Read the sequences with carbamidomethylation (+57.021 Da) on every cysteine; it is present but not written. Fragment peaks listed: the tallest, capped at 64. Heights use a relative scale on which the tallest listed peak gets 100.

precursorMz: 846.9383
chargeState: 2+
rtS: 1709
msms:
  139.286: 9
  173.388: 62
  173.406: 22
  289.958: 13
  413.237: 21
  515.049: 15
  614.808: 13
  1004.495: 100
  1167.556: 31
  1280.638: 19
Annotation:
b4: 413.237
y9: 1004.495
y10: 1167.556
y11: 1280.638
Sequence: LGIEIYPGPNPHTER
How sure: 0.60
Also possible: none in contention

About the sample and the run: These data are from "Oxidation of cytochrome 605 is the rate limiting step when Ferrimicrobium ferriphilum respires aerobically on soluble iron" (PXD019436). Organism(s): Ferrimicrobium acidiphilum DSM 19497. The study asks which respiratory proteins let the acidophilic actinobacterium Ferrimicrobium acidiphilum oxidise extracellular ferrous iron, combining in situ absorbance kinetics on intact cells with genomic and proteomic analysis. For the proteome, a single cell pellet was digested and fractionated offline into 12 fractions, each analysed by LC-MS/MS. Recorded for this sample: run type: fraction series; strain: DSM 19497; material: cells; fraction: basic reverse phase fraction 10. Cleavage enzyme: trypsin. Spectra from Orbitrap Fusion, fragmentation method HCD.